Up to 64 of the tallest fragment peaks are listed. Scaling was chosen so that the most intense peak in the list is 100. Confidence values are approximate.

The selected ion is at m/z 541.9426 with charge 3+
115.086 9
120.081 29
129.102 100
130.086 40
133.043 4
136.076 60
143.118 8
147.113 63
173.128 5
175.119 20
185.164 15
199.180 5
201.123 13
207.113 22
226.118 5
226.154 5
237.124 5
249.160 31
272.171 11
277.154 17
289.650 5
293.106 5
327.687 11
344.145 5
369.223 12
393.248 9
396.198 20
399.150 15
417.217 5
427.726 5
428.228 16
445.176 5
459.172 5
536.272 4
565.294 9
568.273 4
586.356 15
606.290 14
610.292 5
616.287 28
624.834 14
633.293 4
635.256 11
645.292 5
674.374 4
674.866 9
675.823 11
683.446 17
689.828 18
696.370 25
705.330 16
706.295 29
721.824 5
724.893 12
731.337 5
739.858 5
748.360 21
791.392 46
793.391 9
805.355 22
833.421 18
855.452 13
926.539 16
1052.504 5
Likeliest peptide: KPQDNLHPEGDFVK (prob. 0.99)
Chemical formula: C72H110N20O23; Error: +0.4 ppm; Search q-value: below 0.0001; Measured neutral mass: 1622.806 Da
Peak assignments:
| m/z | ion |
|---|---|
| 120.081 | Imm-F |
| 129.102 | y1-H2O |
| 130.086 | y1-NH3 |
| 147.113 | y1 |
| 226.118 | b4-H2O++ |
| 226.154 | b2 |
| 393.248 | y3 |
| 396.198 | y7++ |
| 399.150 | int PEGD |
| 417.217 | b7++ |
| 536.272 | parent-NH3+++ |
| 565.294 | y5 |
| 568.273 | int PQDNL |
| 616.287 | b11++ |
| 689.828 | b12++ |
| 696.370 | b6 |
| 705.330 | int PQDNLH |
| 748.360 | y13++ |
| 791.392 | y7 |
| 833.421 | b7 |

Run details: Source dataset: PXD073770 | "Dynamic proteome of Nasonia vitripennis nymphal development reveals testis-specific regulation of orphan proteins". Taxon: Nasonia vitripennis. Enzyme: trypsin. Spectra were acquired on Q Exactive HF.